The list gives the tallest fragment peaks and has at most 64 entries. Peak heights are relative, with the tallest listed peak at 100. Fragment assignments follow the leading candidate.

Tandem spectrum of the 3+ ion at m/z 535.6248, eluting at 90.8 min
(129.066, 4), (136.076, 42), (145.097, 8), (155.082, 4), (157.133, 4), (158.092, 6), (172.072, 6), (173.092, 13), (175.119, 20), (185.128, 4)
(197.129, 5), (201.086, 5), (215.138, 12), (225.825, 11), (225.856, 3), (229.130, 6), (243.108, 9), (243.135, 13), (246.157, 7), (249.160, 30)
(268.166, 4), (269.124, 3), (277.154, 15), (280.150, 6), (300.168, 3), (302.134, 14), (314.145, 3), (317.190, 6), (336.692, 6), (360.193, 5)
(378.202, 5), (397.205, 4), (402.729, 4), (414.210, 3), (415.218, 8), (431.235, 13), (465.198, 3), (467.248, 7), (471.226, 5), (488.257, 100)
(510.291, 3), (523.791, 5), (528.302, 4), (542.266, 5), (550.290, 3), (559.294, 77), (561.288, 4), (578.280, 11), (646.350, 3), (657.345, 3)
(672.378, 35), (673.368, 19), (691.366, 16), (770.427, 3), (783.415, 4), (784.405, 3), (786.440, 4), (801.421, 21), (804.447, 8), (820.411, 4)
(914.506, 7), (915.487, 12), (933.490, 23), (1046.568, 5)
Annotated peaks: 175.119 (y1); 246.157 (y2); 317.190 (y3); 431.235 (y4); 488.257 (y5); 559.294 (y6); 280.150 (y6++); 672.378 (y7); 336.692 (y7++); 801.421 (y8); 914.506 (y9); 277.154 (b2); 378.202 (b3); 578.280 (b5); 691.366 (b6); 804.447 (b7); 933.490 (b8); 1046.568 (b9); 158.092 (y1-NH3); 229.130 (y2-NH3); 300.168 (y3-NH3); 414.210 (y4-NH3); 471.226 (y5-NH3); 542.266 (y6-NH3); 783.415 (y8-H2O); 360.193 (b3-H2O); 786.440 (b7-H2O); 915.487 (b8-H2O); 249.160 (a2); 550.290 (a5); 129.066 (internal-AG); 145.097 (internal-TA-CO); 155.082 (internal-TA-H2O); 157.133 (internal-LA-CO); 172.072 (internal-GN); 173.092 (internal-TA); 185.128 (internal-LA); 197.129 (internal-LT-H2O); 201.086 (internal-AE); 215.138 (internal-LT); 243.108 (internal-AGN); 243.135 (internal-EI); 302.134 (internal-TAE); 314.145 (internal-AGNA); 415.218 (internal-LTAE); 136.076 (imm Y)
Interpretation: YLTAEILELAGNAAR
Confidence in the match: very strong
Could also be: none
Theoretical neutral mass: 1603.8570 Da
Explained intensity: 87%
Precursor neutral mass: 1603.853 Da
Order not shown by the fragments: Y1-L2, A4-E5

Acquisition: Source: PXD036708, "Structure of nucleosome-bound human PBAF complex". The analysed material came from Homo sapiens. Recorded for this sample: strain: Expi293F; material: purified recombinant PBAF complex bound to acetylated nucleosome; treatment: DSS cross-linking with ADP-BeF3. The enzyme used for digestion was trypsin. Peptides were fragmented with HCD and the spectra were recorded on Q Exactive.